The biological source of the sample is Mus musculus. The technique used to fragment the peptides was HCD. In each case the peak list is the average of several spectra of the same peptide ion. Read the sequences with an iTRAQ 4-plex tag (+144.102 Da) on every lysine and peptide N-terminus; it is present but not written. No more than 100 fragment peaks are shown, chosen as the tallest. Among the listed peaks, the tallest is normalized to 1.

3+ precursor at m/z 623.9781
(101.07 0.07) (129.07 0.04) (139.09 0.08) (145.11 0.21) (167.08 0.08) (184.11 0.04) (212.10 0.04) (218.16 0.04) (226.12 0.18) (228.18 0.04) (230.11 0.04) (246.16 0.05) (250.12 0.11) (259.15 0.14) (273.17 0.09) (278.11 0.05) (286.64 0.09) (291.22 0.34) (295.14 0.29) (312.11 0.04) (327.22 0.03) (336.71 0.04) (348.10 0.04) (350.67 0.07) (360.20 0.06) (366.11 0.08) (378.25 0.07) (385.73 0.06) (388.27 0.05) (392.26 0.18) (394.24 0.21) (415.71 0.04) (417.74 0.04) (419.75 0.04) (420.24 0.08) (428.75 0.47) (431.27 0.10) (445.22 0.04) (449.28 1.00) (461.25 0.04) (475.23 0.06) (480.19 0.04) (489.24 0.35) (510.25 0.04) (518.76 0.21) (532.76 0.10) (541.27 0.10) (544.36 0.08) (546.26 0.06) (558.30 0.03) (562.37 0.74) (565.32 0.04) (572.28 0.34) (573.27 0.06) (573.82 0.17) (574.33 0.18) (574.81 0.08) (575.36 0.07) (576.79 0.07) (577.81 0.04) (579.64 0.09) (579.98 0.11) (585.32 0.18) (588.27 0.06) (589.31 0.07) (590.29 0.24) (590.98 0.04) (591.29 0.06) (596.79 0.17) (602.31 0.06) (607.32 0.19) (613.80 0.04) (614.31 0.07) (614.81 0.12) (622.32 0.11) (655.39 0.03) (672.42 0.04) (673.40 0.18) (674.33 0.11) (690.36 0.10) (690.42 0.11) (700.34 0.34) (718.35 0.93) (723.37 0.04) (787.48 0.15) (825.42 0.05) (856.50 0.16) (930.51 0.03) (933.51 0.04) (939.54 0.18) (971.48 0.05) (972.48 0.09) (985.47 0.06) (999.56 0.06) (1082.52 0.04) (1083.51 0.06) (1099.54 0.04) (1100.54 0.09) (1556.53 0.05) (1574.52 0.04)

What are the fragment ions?
mz,ion
101.07,imm. Q
145.11,intact tag
212.10,int TQ-H2O
226.12,int QP
230.11,int TQ
259.15,b1
291.22,y1
336.71,y5-H2O 2+
348.10,int PTS[+79.9663]-H2O
360.20,b2
366.11,int PTS[+79.9663]
385.73,y6-NH3 2+
392.26,y2
394.24,y6 2+
428.75,y7-H3PO4 2+
431.27,y3-H2O
449.28,y3
461.25,a3
489.24,b3
544.36,y4-H2O
562.37,y4
572.28,b4-H2O
573.27,b4-H2O M+1
576.79,y9 2+
590.29,b4
591.29,b4 M+1
672.42,y5-H2O
673.40,y5-NH3
690.36,a5
690.42,y5
700.34,b5-H2O
718.35,b5
787.48,y6
856.50,y7-H3PO4
985.47,b8-H3PO4
1082.52,b9-H3PO4

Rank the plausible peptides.
NTETQPTS[+79.9663]PQLGTK
Certainty: probable, 95%

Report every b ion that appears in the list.
b1, b2, b3, b4 and b5.

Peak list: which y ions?
y1, y2, y3, y4, y5, y6 and y9.